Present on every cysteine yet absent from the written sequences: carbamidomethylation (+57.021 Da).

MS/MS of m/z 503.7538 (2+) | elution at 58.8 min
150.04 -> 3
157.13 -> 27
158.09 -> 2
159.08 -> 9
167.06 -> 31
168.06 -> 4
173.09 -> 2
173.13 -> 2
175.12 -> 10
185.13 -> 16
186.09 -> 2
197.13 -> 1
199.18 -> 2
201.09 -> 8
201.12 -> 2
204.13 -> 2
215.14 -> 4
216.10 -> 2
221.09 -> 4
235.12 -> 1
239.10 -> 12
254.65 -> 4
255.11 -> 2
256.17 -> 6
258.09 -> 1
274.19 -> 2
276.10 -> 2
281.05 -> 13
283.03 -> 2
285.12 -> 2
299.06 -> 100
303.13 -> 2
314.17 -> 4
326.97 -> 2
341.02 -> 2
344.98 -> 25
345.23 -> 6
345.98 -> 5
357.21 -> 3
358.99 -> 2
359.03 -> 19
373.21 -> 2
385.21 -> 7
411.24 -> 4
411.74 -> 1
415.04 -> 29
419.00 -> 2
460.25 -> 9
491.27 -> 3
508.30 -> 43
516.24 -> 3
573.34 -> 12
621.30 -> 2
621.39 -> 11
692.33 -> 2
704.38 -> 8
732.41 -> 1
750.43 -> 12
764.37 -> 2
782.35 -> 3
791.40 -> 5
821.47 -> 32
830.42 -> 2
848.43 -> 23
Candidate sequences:
#1 SAGSMIDAVR	99%
Modifications: none
Chemical formula: C40H71N13O15S
Monoisotopic mass: 1005.4913 Da
Intensity explained: 17%
Bond coverage: 8 of 9
Protein: Myo-inositol-1-phosphate synthase GAPDH-like domain-containing protein (aq_1763, O67641)
Taxon: Aquifex aeolicus
Cleavage: one end was not made by the enzyme
Residues the ladder does not order: S1-A2
Matched peaks: 158.09 y1-NH3, 159.08 b2, 175.12 y1, 216.10 b3, 274.19 y2, 285.12 b4-H2O, 303.13 b4, 345.23 y3, 460.25 y4, 573.34 y5, 704.38 y6, 791.40 y7, 830.42 y8-H2O, 848.43 y8

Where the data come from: Derived from Aquifex aeolicus. Sample details: strain: VF5; material: cells; medium: SME mineral medium with thiosulfate under H2/CO2; time: late exponential phase; extract: total protein extract (5% SDS), S-Trap digestion. Digest: trypsin. Mass spectrometer: Q Exactive. Fragmentation method: HCD.